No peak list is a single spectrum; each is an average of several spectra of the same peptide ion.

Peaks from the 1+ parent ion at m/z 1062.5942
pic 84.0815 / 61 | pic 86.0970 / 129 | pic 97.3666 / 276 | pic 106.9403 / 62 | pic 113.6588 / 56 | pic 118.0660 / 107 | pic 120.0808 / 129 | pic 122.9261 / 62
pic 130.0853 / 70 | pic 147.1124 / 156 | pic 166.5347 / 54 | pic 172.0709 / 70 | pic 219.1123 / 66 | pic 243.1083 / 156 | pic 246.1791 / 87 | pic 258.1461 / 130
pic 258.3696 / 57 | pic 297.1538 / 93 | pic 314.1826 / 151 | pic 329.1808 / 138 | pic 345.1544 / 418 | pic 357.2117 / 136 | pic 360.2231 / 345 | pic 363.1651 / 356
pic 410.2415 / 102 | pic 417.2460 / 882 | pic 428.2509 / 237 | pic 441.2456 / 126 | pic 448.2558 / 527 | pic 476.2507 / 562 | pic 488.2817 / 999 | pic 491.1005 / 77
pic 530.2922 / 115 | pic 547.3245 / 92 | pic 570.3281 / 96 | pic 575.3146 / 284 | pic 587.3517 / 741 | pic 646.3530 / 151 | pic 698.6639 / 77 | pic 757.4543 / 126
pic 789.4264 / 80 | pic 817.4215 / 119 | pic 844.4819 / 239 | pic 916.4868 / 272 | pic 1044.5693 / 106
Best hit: AFSGIVAGNVK
Confidence: very strong
PTMs: none | Molecular formula: C48H79N13O14 | Monoisotopic mass: 1061.5869 Da | Share of listed intensity explained: 76% | From protein: Pyrimidine/purine nucleotide 5'-monophosphate nucleosidase (ppnN, P0ADR8) | Protein positions: 391-401
Marked peaks:
m/z 84.0815: immonium K-NH3
m/z 86.0970: immonium L/I
m/z 120.0808: immonium F
m/z 147.1124: y1
m/z 172.0709: internal GN
m/z 219.1123: b2
m/z 243.1083: internal AGN
m/z 246.1791: y2
m/z 258.1461: internal SGI
m/z 357.2117: internal SGIV
m/z 360.2231: y3
m/z 363.1651: b4
m/z 417.2460: y4
m/z 448.2558: a5
m/z 476.2507: b5
m/z 488.2817: y5
m/z 547.3245: a6
m/z 570.3281: y6-NH3
m/z 575.3146: b6
m/z 587.3517: y6
m/z 646.3530: b7
m/z 757.4543: y8
m/z 789.4264: a9
m/z 817.4215: b9
m/z 844.4819: y9
m/z 916.4868: b10
m/z 1044.5693: prec-H2O

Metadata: The material is from Escherichia coli. Fragmentation method: HCD.